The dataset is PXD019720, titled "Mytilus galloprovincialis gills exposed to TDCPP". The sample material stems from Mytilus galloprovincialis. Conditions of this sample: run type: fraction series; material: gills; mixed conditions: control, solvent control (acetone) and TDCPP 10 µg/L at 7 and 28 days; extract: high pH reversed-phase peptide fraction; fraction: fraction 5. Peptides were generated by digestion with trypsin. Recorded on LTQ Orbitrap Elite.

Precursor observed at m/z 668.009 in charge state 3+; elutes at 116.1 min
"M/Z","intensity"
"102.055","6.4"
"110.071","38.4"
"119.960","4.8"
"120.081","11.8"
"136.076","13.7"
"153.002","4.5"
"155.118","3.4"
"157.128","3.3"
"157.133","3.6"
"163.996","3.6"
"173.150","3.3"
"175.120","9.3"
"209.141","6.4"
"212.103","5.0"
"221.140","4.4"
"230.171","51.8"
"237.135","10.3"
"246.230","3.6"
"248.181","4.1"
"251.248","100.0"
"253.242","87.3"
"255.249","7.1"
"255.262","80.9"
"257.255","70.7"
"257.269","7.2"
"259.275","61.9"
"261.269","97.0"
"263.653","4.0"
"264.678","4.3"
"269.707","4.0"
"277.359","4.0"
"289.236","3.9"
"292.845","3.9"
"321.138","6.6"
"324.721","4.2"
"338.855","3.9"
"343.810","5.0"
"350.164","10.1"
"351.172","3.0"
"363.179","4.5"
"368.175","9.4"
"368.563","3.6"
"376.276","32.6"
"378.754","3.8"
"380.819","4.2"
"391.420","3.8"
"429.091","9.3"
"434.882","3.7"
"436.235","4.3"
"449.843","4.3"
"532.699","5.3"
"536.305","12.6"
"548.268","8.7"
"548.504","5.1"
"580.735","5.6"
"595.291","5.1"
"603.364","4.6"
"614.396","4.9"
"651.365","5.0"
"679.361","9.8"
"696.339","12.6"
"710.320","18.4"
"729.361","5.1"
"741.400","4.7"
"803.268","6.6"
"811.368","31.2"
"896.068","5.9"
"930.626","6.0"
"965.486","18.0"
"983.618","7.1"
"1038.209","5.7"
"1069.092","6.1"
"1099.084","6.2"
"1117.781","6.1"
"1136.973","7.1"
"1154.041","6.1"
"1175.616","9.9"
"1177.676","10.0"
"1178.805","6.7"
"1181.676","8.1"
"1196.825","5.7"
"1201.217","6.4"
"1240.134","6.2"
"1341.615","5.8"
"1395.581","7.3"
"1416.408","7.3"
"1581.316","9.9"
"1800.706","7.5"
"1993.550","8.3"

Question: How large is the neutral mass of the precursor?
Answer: 2001.005 Da, where the mass equals 3 times (m/z − 1.00728).

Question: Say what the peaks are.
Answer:
376.276	y1 +K[+229.1629]
536.305	y2 +C[+57.0215]
696.339	y3 +C[+57.0215]
811.368	y4 +D
237.135	b2 +HV
368.175	b3 +M
679.361	b6 +PTL
965.486	b9 +TQG
350.164	b3-H2O
548.268	b5-H2O
209.141	a2
651.365	a6
110.071	H immonium
230.171	tag ion

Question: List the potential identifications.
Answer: HVMPTLTQGLIDC[+57.0215]C[+57.0215]K[+229.1629] (confidence 0.99)

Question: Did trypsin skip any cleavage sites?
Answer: No missed sites.

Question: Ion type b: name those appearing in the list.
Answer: b2, b3, b6 and b9.